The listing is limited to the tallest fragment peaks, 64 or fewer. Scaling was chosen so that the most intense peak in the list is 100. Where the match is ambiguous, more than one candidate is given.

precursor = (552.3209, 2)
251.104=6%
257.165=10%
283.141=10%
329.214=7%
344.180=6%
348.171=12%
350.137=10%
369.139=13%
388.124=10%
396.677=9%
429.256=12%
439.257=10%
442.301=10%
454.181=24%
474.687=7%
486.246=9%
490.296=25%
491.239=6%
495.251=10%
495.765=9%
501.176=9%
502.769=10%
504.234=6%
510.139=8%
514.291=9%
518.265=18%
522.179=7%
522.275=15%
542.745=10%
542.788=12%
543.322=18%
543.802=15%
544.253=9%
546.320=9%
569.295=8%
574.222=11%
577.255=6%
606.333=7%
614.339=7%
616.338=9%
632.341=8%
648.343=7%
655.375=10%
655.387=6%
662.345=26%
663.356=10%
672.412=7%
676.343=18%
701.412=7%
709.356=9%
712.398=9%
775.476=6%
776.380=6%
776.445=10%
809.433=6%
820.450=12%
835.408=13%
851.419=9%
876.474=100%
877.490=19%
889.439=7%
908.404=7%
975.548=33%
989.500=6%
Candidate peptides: {"KVTLGDTLTR": 0.99}
Monoisotopic mass: 1102.6346 Da
Error: -6.7 ppm
Backbone bonds with an ion: 5 of 9
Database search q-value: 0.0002
Residues the ladder does not order: G5-D6, T7-R10
Fragment ions:
251.104=6% <n/a>
257.165=10% <n/a>
283.141=10% <n/a>
329.214=7% <b3>
344.180=6% <n/a>
348.171=12% <n/a>
350.137=10% <n/a>
369.139=13% <n/a>
388.124=10% <n/a>
396.677=9% <n/a>
429.256=12% <n/a>
439.257=10% <n/a>
442.301=10% <b4>
454.181=24% <n/a>
474.687=7% <n/a>
486.246=9% <n/a>
490.296=25% <y4>
491.239=6% <n/a>
495.251=10% <n/a>
495.765=9% <n/a>
501.176=9% <n/a>
502.769=10% <n/a>
504.234=6% <n/a>
510.139=8% <n/a>
514.291=9% <n/a>
518.265=18% <n/a>
522.179=7% <n/a>
522.275=15% <n/a>
542.745=10% <n/a>
542.788=12% <n/a>
543.322=18% <precursor-H2O++>
543.802=15% <precursor-NH3++>
544.253=9% <n/a>
546.320=9% <n/a>
569.295=8% <n/a>
574.222=11% <n/a>
577.255=6% <n/a>
606.333=7% <n/a>
614.339=7% <b6>
616.338=9% <n/a>
632.341=8% <n/a>
648.343=7% <n/a>
655.375=10% <n/a>
655.387=6% <n/a>
662.345=26% <y6>
663.356=10% <n/a>
672.412=7% <n/a>
676.343=18% <n/a>
701.412=7% <n/a>
709.356=9% <n/a>
712.398=9% <n/a>
775.476=6% <n/a>
776.380=6% <n/a>
776.445=10% <n/a>
809.433=6% <n/a>
820.450=12% <n/a>
835.408=13% <n/a>
851.419=9% <n/a>
876.474=100% <y8>
877.490=19% <n/a>
889.439=7% <n/a>
908.404=7% <n/a>
975.548=33% <y9>
989.500=6% <n/a>

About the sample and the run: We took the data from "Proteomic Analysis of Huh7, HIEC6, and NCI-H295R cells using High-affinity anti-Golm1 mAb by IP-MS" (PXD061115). The material is from Homo sapiens. Sample details: strain: NCI-H295R; treatment: control IgG pull-down; extract: immunoprecipitation. Proteolysis was carried out with trypsin. Acquisition was done on Bruker Daltonics timsTOF series.